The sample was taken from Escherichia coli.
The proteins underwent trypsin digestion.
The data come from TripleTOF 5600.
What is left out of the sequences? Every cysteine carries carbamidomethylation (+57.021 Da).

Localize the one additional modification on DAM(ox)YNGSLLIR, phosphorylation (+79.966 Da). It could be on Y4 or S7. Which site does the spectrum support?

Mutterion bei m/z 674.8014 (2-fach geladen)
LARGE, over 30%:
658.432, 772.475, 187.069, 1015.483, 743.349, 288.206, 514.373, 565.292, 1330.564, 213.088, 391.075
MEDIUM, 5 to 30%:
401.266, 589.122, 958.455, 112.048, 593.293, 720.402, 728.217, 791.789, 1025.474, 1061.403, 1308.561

Agreement with y(6) at 658.432 and y(7) at 772.475 is found for Y4 but not for S7. Assigned site Y4: DAM(ox)Y(ph)NGSLLIR.

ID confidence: very strong
Annotated peaks: y(6) 658.432, y(7) 772.475, b(2) 187.069, y(8) 1015.483, y(2) 288.206, y(4) 514.373, internal M(ox)Y(ph) 391.075, b(9) 1061.403